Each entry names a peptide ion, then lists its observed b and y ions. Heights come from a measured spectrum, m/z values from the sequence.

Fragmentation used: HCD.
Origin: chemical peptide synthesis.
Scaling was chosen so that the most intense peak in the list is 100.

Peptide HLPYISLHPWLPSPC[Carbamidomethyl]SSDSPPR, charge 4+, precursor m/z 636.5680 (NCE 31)
  175.119 = 15 = y1
  228.632 = 3 = y4^2
  251.150 = 100 = b2
  272.172 = 5 = y2
  369.224 = 22 = y3
  456.257 = 63 = y4
  481.266 = 13 = b8^2
  501.719 = 53 = y9^2
  571.283 = 23 = y5
  622.832 = 12 = b10^2
  624.350 = 4 = b5
  658.315 = 25 = y6
  658.329 = 25 = b17^3
  679.374 = 57 = b11^2
  711.382 = 17 = b6
  745.348 = 49 = y7
  771.417 = 33 = b13^2
  824.466 = 6 = b7
  905.378 = 26 = y8
  961.525 = 11 = b8
  1002.431 = 12 = y9

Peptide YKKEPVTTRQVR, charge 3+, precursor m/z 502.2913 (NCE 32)
  175.119 = 4 = y1
  292.166 = 6 = b2
  478.785 = 43 = y8^2
  543.307 = 28 = y9^2
  607.354 = 100 = y10^2
  671.402 = 13 = y11^2

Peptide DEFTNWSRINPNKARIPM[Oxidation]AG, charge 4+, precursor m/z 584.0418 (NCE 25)
  147.076 = 3 = y2
  245.077 = 30 = b2
  391.165 = 3 = y4
  392.145 = 2 = b3
  514.284 = 5 = y14^3
  535.792 = 6 = y10^2
  576.310 = 7 = y15^3
  614.325 = 9 = y16^3
  648.007 = 32 = y17^3
  648.334 = 36 = b16^3
  697.030 = 100 = y18^3
  731.387 = 3 = y7
  770.922 = 3 = y14^2
  863.962 = 3 = y15^2
  920.984 = 3 = y16^2

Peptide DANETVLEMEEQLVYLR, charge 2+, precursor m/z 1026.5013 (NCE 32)
  175.119 = 40 = y1
  187.071 = 10 = b2
  288.203 = 19 = y2
  301.114 = 24 = b3
  430.157 = 27 = b4
  451.266 = 100 = y3
  531.205 = 16 = b5
  550.335 = 31 = y4
  630.273 = 15 = b6
  663.419 = 24 = y5
  743.357 = 8 = b7
  791.477 = 23 = y6
  872.400 = 11 = b8
  920.520 = 35 = y7
  1049.563 = 60 = y8
  1180.603 = 87 = y9
  1309.646 = 75 = y10
  1422.730 = 69 = y11
  1521.798 = 17 = y12

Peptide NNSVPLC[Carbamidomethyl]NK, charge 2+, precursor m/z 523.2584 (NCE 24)
  147.113 = 1 = y1
  229.093 = 20 = b2
  261.156 = 2 = y2
  316.125 = 9 = b3
  316.165 = 4 = y5^2
  365.699 = 1 = y6^2
  415.194 = 4 = b4
  421.186 = 4 = y3
  466.237 = 1 = y8^2
  534.270 = 2 = y4
  631.323 = 100 = y5
  730.392 = 14 = y6
  785.361 = 1 = b7
  817.424 = 22 = y7
  931.467 = 1 = y8

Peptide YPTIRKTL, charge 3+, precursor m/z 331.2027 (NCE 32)
  132.102 = 12 = y1
  233.150 = 5 = y2
  315.719 = 2 = y5^2
  361.245 = 6 = y3
  366.242 = 8 = y6^2
  414.769 = 15 = y7^2
  517.346 = 21 = y4
  630.430 = 36 = y5
  731.477 = 100 = y6

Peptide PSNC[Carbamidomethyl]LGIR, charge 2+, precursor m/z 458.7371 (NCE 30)
  175.119 = 13 = y1
  185.092 = 24 = b2
  288.203 = 2 = y2
  299.135 = 5 = b3
  345.224 = 18 = y3
  366.695 = 1 = y6^2
  410.211 = 1 = y7^2
  458.309 = 11 = y4
  572.250 = 2 = b5
  618.339 = 18 = y5
  629.271 = 1 = b6
  732.382 = 51 = y6
  742.355 = 1 = b7
  819.414 = 100 = y7

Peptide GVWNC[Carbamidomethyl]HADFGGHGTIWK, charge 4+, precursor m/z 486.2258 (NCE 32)
  147.113 = 54 = y1
  157.097 = 100 = b2
  333.192 = 68 = y2
  371.206 = 38 = y6^2
  428.227 = 13 = y8^2
  442.551 = 18 = y12^3
  446.276 = 40 = y3
  495.895 = 21 = y13^3
  501.761 = 69 = y9^2
  533.909 = 46 = y14^3
  547.324 = 74 = y4
  559.275 = 15 = y10^2
  594.793 = 15 = y11^2
  595.935 = 50 = y15^3
  604.345 = 41 = y5
  663.323 = 40 = y12^2
  743.338 = 41 = y13^2
  800.360 = 26 = y14^2
  855.447 = 17 = y8
  1188.580 = 20 = y11

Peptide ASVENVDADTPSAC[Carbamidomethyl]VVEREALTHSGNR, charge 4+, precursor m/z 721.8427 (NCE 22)
  159.076 = 7 = b2
  258.145 = 4 = b3
  387.187 = 14 = b4
  433.215 = 3 = y4
  501.230 = 7 = b5
  570.274 = 2 = y5
  600.299 = 17 = b6
  628.311 = 21 = y17^3
  661.994 = 8 = y18^3
  700.336 = 18 = y19^3
  715.326 = 4 = b7
  724.015 = 18 = y20^3
  762.357 = 100 = y21^3
  786.363 = 3 = b8
  795.380 = 21 = y22^3
  814.402 = 2 = y14^2
  833.394 = 28 = y23^3
  876.409 = 22 = y24^3
  893.437 = 4 = y16^2
  909.431 = 3 = y25^3
  941.963 = 28 = y17^2
  992.487 = 4 = y18^2
  1050.000 = 6 = y19^2
  1085.519 = 3 = y20^2
  1143.032 = 8 = y21^2

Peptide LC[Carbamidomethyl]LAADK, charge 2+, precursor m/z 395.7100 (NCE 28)
  147.113 = 28 = y1
  262.140 = 14 = y2
  274.122 = 44 = b2
  333.177 = 16 = y3
  339.168 = 11 = y6^2
  387.206 = 7 = b3
  404.214 = 38 = y4
  517.298 = 100 = y5
  677.329 = 90 = y6

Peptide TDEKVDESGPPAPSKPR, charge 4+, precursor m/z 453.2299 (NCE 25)
  175.119 = 2 = y1
  217.082 = 37 = b2
  272.172 = 7 = y2
  283.836 = 19 = y8^3
  292.679 = 75 = y5^2
  302.843 = 6 = y9^3
  328.198 = 2 = y6^2
  331.854 = 6 = y10^3
  344.661 = 6 = b6^2
  346.124 = 3 = b3
  376.724 = 26 = y7^2
  400.267 = 4 = y3
  409.182 = 9 = b7^2
  425.251 = 100 = y8^2
  452.698 = 3 = b8^2
  453.761 = 55 = y9^2
  474.219 = 2 = b4
  481.209 = 27 = b9^2
  487.299 = 15 = y4
  488.932 = 13 = y14^3
  497.277 = 51 = y10^2
  529.735 = 17 = b10^2
  531.946 = 56 = y15^3
  561.799 = 15 = y11^2
  570.288 = 88 = y16^3
  573.288 = 6 = b5
  578.262 = 2 = b11^2
  584.352 = 100 = y5
  613.780 = 2 = b12^2
  619.312 = 16 = y12^2
  655.389 = 11 = y6
  668.846 = 19 = y13^2
  688.315 = 12 = b6
  732.894 = 3 = y14^2
  752.441 = 41 = y7
  817.357 = 8 = b7
  849.494 = 2 = y8
  904.389 = 1 = b8
  961.411 = 14 = b9

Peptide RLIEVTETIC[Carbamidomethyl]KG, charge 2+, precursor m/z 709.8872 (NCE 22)
  204.134 = 24 = y2
  364.165 = 39 = y3
  512.319 = 8 = b4
  578.297 = 16 = y5
  608.324 = 7 = b10^2
  611.388 = 9 = b5
  672.371 = 27 = b11^2
  841.478 = 17 = b7
  942.525 = 19 = b8
  1055.609 = 100 = b9
  1215.640 = 74 = b10